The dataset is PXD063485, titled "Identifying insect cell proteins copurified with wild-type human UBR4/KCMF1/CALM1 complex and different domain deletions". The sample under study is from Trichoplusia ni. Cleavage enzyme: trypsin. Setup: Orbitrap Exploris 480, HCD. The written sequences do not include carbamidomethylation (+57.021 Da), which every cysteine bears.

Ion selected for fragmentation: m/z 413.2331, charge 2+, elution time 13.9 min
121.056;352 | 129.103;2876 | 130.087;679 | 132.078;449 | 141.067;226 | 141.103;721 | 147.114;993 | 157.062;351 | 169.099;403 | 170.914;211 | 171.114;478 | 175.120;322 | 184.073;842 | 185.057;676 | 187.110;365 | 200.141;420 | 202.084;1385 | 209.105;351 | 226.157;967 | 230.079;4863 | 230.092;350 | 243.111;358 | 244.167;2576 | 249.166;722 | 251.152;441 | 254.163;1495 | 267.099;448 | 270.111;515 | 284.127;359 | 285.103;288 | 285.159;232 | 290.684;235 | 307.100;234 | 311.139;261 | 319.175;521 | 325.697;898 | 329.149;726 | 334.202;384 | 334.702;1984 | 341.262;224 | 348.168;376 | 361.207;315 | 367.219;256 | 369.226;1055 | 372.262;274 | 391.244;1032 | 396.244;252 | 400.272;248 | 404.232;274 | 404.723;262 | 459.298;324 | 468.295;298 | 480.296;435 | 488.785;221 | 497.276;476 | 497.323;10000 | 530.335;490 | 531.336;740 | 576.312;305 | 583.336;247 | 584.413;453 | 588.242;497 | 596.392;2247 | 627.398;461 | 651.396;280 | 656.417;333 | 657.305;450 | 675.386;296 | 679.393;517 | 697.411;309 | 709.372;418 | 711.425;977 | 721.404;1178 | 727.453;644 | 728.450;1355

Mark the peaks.
| m/z | ion |
|---|---|
| 147.114 | y1 +K |
| 244.167 | y2 +P |
| 400.272 | y3 +R |
| 497.323 | y4 +P |
| 249.166 | y4++ |
| 596.392 | y5 +V |
| 711.425 | y6 +D |
| 230.079 | b2 +ND |
| 329.149 | b3 +V |
| 129.103 | y1-H2O |
| 130.087 | y1-NH3 |
| 226.157 | y2-H2O |
| 480.296 | y4-NH3 |
| 311.139 | b3-H2O |
| 202.084 | a2 |
| 404.232 | precursor-H2O++ |
| 404.723 | precursor-NH3++ |
| 254.163 | int(PR) |

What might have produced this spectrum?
{"NDVPRPK": "99%"}

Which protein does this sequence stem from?
Protein hu-li tai shao isoform X1 (LOC113496708, A0A7E5VTZ6), residues 369 to 375.

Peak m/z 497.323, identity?
The ion y4 accounts for m/z 497.323: the last 4 residues (PRPK), charge 1+.